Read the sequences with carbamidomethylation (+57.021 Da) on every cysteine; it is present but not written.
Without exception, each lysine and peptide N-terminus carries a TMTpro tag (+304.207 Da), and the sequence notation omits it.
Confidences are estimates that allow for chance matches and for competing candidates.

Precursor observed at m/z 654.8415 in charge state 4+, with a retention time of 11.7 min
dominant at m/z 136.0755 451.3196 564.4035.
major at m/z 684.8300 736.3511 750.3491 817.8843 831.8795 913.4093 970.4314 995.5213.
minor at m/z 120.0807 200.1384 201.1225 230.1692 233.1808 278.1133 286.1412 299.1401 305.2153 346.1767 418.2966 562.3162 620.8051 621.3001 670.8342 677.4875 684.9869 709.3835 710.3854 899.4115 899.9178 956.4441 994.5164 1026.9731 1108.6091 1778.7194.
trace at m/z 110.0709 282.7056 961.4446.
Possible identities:
- LFECDRDQMYYNLLK: 99%
Mods: only the fixed ones; Chemical formula: C105[13C]14H184N24[15N]4O33S2; Theoretical neutral mass: 2615.3373 Da; Explained intensity: 67%; Backbone bonds with an ion: 9 of 14; From protein: Leucine-rich PPR motif-containing protein, mitochondrial (LRPPRC, P42704); Location: 949-963; Residues the ladder does not order: F2-D7
Fragment ions: imm(F) 120.0807; imm(Y) 136.0755; internal-YN 278.1133; y2++ 282.7056; tag ion 305.2153; b1+ 418.2966; y1+ 451.3196; y2+ 564.4035; b7++ 620.8051; y3+ 677.4875; b8++ 684.8300; b9++ 750.3491; b10++ 831.8795; b11++ 913.4093; b12++ 970.4314; b13++ 1026.9731

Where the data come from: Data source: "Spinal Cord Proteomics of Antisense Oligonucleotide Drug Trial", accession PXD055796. The analysed material came from Homo sapiens. Recorded for this sample: run type: fraction series; material: spinal cord tissue; extract: high-pH reversed-phase peptide fraction; fraction: 06. The digesting enzyme was trypsin. Spectra were acquired by HCD fragmentation; the instrument was Orbitrap Astral.